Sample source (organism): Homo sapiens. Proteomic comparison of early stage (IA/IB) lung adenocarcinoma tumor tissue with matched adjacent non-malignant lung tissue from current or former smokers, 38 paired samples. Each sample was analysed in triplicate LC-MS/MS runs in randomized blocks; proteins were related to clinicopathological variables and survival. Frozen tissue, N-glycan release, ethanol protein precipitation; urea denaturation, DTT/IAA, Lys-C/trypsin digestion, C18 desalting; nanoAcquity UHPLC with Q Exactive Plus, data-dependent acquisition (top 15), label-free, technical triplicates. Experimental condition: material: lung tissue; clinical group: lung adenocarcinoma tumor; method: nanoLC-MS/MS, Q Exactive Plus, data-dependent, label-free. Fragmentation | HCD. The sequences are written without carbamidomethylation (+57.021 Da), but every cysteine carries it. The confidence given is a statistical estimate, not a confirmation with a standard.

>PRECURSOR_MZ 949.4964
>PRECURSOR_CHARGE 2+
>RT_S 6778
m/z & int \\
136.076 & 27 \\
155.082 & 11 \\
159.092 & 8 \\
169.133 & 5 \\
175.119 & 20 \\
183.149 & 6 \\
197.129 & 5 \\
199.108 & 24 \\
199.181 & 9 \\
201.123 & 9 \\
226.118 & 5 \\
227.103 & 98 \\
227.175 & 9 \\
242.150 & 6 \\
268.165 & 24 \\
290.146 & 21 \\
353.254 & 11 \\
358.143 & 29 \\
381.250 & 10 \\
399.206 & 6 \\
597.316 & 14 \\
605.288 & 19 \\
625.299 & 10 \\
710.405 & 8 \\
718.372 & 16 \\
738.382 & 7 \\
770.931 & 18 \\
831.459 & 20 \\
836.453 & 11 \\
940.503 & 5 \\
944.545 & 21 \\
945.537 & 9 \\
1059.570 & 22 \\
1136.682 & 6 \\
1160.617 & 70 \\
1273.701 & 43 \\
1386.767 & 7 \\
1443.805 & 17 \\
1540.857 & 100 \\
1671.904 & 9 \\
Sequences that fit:
- PEMPGLITDILLSLDDR	0.99
Mods: none
Organism: Homo sapiens
Neutral mass: 1896.978 Da
Stretches of unproven order: P1-E2, G5-L6, S13-D15
Fragment annotation:
155.082 → internal PG
175.119 → y1
199.108 → a2
199.181 → internal LI-CO
201.123 → internal LS
227.103 → b2
227.175 → internal LI
268.165 → internal PGL
290.146 → y2
358.143 → b3
381.250 → internal PGLI
399.206 → internal MPGL
605.288 → y5
625.299 → b6
718.372 → y6
738.382 → b7
770.931 → y14^2
831.459 → y7
836.453 → y15^2
940.503 → precursor-H2O^2
944.545 → y8
1059.570 → y9
1160.617 → y10
1273.701 → y11
1443.805 → y13
1540.857 → y14
1671.904 → y15